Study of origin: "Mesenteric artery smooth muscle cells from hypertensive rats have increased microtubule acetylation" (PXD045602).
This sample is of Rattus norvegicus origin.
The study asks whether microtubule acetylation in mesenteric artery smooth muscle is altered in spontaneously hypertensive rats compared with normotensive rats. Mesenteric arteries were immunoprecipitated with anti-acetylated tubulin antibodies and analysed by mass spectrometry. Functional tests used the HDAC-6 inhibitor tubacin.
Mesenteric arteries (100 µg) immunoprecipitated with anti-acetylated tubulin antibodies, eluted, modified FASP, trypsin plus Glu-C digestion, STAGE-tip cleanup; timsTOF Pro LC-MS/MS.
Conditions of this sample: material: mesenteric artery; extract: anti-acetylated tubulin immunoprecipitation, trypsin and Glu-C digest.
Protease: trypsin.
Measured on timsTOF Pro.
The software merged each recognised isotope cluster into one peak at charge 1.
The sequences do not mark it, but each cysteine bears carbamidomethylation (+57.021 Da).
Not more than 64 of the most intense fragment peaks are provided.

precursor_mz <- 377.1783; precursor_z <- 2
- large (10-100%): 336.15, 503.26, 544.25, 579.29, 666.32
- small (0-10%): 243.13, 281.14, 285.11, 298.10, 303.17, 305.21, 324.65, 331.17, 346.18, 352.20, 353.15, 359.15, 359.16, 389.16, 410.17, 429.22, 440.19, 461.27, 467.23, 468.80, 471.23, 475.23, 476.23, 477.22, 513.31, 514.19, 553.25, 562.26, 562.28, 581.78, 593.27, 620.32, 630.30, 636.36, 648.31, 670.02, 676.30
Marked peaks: y3 +GPY 336.15, y5 +SR 579.29, y6 +S 666.32, b5 475.23, y5-NH3 562.26, y6-H2O 648.31, y6-H2O++ 324.65, internal SSR 331.17
Peptide: SSSRGPY
P(correct): 0.90
Molecular formula: C31H48N10O12; Calculated mass: 752.3453 Da; Bonds covered: 4 of 6; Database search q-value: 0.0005; Order not shown by the fragments: S3-R4, P6-Y7